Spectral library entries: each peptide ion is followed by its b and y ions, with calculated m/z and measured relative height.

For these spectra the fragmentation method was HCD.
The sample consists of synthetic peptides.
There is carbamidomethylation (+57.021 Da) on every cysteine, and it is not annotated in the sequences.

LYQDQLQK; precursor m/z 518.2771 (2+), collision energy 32
BEGIN PEAKS
[147.113,12] (y1)
[275.171,18] (y2)
[277.155,17] (b2)
[380.203,3] (y6^2)
[388.255,14] (y3)
[405.213,2] (b3)
[461.735,6] (y7^2)
[516.314,16] (y4)
[520.240,2] (b4)
[631.341,54] (y5)
[648.299,7] (b5)
[759.400,100] (y6)
[922.463,55] (y7)
END PEAKS

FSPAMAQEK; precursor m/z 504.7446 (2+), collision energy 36
BEGIN PEAKS
[147.113,11] (y1)
[235.108,14] (b2)
[276.155,14] (y2)
[387.694,67] (y7^2)
[404.214,12] (y3)
[475.251,42] (y4)
[606.292,77] (y5)
[677.329,100] (y6)
[774.381,57] (y7)
[861.413,7] (y8)
END PEAKS

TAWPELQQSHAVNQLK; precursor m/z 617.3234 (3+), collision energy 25
BEGIN PEAKS
[173.092,7] (b2)
[359.171,9] (b3)
[502.298,1] (y4)
[576.810,1] (y10^2)
[633.352,5] (y11^2)
[672.404,1] (y6)
[697.873,4] (y12^2)
[746.399,100] (y13^2)
[839.439,13] (y14^2)
END PEAKS

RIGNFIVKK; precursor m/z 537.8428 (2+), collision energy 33
BEGIN PEAKS
[147.113,49] (y1)
[270.192,1] (b2)
[275.208,47] (y2)
[294.666,2] (b5^2)
[327.214,1] (b3)
[351.208,2] (b6^2)
[374.276,14] (y3)
[441.257,21] (b4)
[487.360,2] (y4)
[588.325,88] (b5)
[701.409,84] (b6)
[800.478,100] (b7)
[805.493,2] (y7)
[918.577,2] (y8)
[928.573,52] (b8)
END PEAKS

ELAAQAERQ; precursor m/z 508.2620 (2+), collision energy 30
BEGIN PEAKS
[147.076,60] (y1)
[243.134,35] (b2)
[303.178,15] (y2)
[314.171,18] (b3)
[316.162,10] (y5^2)
[351.680,7] (y6^2)
[387.199,4] (y7^2)
[432.220,24] (y3)
[503.257,87] (y4)
[631.316,70] (y5)
[702.353,66] (y6)
[773.390,100] (y7)
[869.448,6] (b8)
END PEAKS

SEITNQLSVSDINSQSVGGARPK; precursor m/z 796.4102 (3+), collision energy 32
BEGIN PEAKS
[147.113,12] (y1)
[217.082,100] (b2)
[244.166,16] (y2)
[330.166,8] (b3)
[431.214,8] (b4)
[545.257,4] (b5)
[585.347,52] (y6)
[607.336,16] (y12^2)
[664.849,8] (y13^2)
[673.315,8] (b6)
[684.415,20] (y7)
[708.365,36] (y14^2)
[757.900,24] (y15^2)
[771.447,36] (y8)
[801.416,76] (y16^2)
[857.958,84] (y17^2)
[899.506,8] (y9)
[921.987,8] (y18^2)
[979.008,28] (y19^2)
[986.538,28] (y10)
[1029.532,56] (y20^2)
[1086.074,8] (y21^2)
[1100.581,44] (y11)
[1213.665,8] (y12)
[1328.692,8] (y13)
[1415.724,32] (y14)
[1514.792,8] (y15)
[1601.824,8] (y16)
END PEAKS

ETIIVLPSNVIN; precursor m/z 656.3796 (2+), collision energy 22
BEGIN PEAKS
[133.061,24] (y1)
[231.098,3] (b2)
[246.145,24] (y2)
[344.182,10] (b3)
[457.266,20] (b4)
[556.334,43] (b5)
[643.341,100] (y6)
[669.418,31] (b6)
[756.425,51] (y7)
[855.493,8] (y8)
[967.546,13] (b9)
[1066.614,45] (b10)
[1179.698,12] (b11)
END PEAKS

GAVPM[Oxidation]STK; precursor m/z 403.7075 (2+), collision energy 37
BEGIN PEAKS
[129.066,32] (b2)
[147.113,42] (y1)
[228.134,10] (b3)
[248.160,23] (y2)
[290.144,33] (y5^2)
[335.193,63] (y3)
[482.228,20] (y4)
[579.281,100] (y5)
[678.349,5] (y6)
END PEAKS

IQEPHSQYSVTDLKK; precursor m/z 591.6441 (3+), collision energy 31
BEGIN PEAKS
[147.113,28] (y1)
[242.150,43] (b2)
[275.208,15] (y2)
[302.687,2] (y5^2)
[371.193,11] (b3)
[388.292,22] (y3)
[395.737,2] (y7^2)
[410.701,3] (b7^2)
[492.233,3] (b8^2)
[503.319,6] (y4)
[535.749,3] (b9^2)
[584.814,3] (y10^2)
[585.283,3] (b10^2)
[604.366,25] (y5)
[653.344,52] (y11^2)
[701.870,100] (y12^2)
[703.435,11] (y6)
[766.391,37] (y13^2)
[790.467,20] (y7)
[813.910,5] (b14^2)
[820.395,3] (b7)
[830.420,37] (y14^2)
[953.530,18] (y8)
[983.458,3] (b8)
[1070.490,3] (b9)
[1081.589,8] (y9)
[1168.621,17] (y10)
[1305.680,3] (y11)
[1385.633,3] (b12)
[1402.733,5] (y12)
END PEAKS

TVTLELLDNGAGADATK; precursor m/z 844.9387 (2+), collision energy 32
BEGIN PEAKS
[147.113,12] (y1)
[201.123,57] (b2)
[248.160,17] (y2)
[302.171,52] (b3)
[319.198,24] (y3)
[415.255,11] (b4)
[434.225,27] (y4)
[505.262,14] (y5)
[544.298,18] (b5)
[562.283,45] (y6)
[633.320,17] (y7)
[657.382,8] (b6)
[690.342,40] (y8)
[770.466,2] (b7)
[804.385,52] (y9)
[919.412,100] (y10)
[1032.496,90] (y11)
[1145.580,62] (y12)
[1274.622,42] (y13)
[1387.706,16] (y14)
[1488.754,21] (y15)
END PEAKS

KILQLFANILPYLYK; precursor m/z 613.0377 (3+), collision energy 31
BEGIN PEAKS
[147.113,3] (y1)
[242.186,1] (b2)
[310.176,12] (y2)
[342.192,15] (y5^2)
[355.270,2] (b3)
[372.244,3] (b6^2)
[398.734,3] (y6^2)
[407.763,3] (b7^2)
[423.260,10] (y3)
[464.784,4] (b8^2)
[483.329,6] (b4)
[521.326,5] (b9^2)
[586.324,7] (y4)
[596.413,20] (b5)
[683.376,100] (y5)
[743.481,12] (b6)
[796.460,31] (y6)
[798.463,4] (y13^2)
[814.519,10] (b7)
[909.544,6] (y7)
[928.561,36] (b8)
[1023.587,5] (y8)
[1041.646,20] (b9)
[1094.625,3] (y9)
[1154.730,2] (b10)
END PEAKS

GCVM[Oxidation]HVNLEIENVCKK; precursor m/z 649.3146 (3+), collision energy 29
BEGIN PEAKS
[147.113,17] (y1)
[218.059,49] (b2)
[275.208,10] (y2)
[317.128,13] (b3)
[324.679,12] (y5^2)
[389.200,12] (y6^2)
[407.670,20] (b7^2)
[435.238,32] (y3)
[445.742,38] (y7^2)
[464.212,27] (b8^2)
[510.263,11] (y8^2)
[528.734,28] (b9^2)
[534.307,19] (y4)
[566.805,6] (y9^2)
[585.276,6] (b10^2)
[601.222,11] (b5)
[623.827,11] (y10^2)
[648.350,52] (y5)
[673.361,10] (y11^2)
[700.291,18] (b6)
[741.890,42] (y12^2)
[756.353,3] (b13^2)
[777.392,100] (y6)
[814.333,41] (b7)
[815.408,41] (y13^2)
[864.942,47] (y14^2)
[890.476,85] (y7)
[927.418,28] (b8)
[1019.519,31] (y8)
[1056.460,57] (b9)
[1132.603,10] (y9)
[1169.544,8] (b10)
[1246.646,14] (y10)
[1298.587,3] (b11)
[1345.714,5] (y11)
END PEAKS